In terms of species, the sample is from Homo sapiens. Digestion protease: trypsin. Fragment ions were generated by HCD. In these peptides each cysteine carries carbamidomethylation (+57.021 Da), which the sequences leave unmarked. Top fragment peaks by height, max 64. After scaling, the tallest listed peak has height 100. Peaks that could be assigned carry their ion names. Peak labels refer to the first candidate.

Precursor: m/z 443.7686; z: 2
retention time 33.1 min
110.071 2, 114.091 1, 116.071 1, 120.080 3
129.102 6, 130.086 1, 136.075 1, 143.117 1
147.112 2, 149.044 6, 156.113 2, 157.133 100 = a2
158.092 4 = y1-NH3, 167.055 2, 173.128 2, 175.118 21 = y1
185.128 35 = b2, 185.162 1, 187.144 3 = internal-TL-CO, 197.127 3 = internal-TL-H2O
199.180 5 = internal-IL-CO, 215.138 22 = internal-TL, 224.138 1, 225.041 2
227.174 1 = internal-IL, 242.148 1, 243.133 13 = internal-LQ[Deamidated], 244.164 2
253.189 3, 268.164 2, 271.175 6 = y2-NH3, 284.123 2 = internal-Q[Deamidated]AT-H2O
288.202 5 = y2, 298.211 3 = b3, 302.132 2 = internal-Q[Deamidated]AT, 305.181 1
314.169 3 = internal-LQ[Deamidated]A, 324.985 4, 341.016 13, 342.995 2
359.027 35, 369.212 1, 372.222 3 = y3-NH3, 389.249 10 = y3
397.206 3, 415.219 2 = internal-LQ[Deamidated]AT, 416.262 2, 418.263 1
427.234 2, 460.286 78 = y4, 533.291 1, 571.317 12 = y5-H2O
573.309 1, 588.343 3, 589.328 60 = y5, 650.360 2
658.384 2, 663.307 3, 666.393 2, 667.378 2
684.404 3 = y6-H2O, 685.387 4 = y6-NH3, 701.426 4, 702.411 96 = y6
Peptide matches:
* AILQ[Deamidated]ATLR [99%]
Modified residues: deamidation on Q4; Molecular formula: C39H71N11O12; Precursor mass error: -6.4 ppm; Share of listed intensity explained: 79%; Bonds covered: 6 of 7; Species: Homo sapiens; Observed mass: 885.523 Da; Stretches of unproven order: A1-I2